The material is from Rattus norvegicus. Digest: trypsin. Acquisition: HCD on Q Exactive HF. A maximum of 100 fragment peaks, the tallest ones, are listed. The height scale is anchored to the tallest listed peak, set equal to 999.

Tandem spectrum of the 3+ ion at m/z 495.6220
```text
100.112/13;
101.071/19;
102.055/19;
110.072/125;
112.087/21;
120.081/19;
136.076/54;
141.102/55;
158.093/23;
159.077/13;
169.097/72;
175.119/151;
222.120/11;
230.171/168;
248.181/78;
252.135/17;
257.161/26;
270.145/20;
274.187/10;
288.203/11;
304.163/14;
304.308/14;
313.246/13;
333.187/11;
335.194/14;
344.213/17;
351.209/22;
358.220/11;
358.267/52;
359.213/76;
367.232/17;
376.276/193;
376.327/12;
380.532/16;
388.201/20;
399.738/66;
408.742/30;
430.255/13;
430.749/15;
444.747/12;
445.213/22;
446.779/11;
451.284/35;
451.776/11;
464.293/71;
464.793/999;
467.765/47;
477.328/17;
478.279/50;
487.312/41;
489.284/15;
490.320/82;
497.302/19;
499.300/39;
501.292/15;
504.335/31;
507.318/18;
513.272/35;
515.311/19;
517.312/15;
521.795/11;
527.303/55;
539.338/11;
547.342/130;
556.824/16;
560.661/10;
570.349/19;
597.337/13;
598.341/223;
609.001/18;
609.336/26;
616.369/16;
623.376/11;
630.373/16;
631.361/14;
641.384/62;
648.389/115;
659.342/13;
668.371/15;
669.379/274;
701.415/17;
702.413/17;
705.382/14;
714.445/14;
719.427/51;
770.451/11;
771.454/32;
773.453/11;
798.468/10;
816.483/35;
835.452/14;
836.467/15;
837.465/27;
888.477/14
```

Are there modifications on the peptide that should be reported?
Yes (a TMT 6/10/11-plex tag on the N-terminus and a TMT 6/10/11-plex tag on K11).

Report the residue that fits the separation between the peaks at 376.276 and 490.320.
For a gap of 114.044, the match is asparagine (N), with residue mass 114.043.

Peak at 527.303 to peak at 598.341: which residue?
Observed difference: 71.038. Matching residue: alanine (A). Residue mass: 71.037.

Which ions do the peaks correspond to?
  376.276 y1
  490.320 y2
  547.342 y3
  648.389 y4
  719.427 y5
  816.483 y6
  408.742 y6++
  359.213 b1
  527.303 b3
  598.341 b4
  669.379 b5
  837.465 b7
  358.267 y1-H2O
  630.373 y4-H2O
  631.361 y4-NH3
  701.415 y5-H2O
  351.209 y5-H2O++
  798.468 y6-H2O
  399.738 y6-H2O++
  570.349 a4
  641.384 a5
  252.135 int. PAT-H2O
  270.145 int. PAT
  102.055 immonium E
  230.171 cleaved tag

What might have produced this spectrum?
{"[+229.1629]-EPAAAPATGNK[+229.1629]": "confident"}

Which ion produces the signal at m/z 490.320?
m/z 490.320 is identified as y2, representing the last 2 residues (NK), charge 1+.

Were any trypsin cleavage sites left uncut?
No site was missed.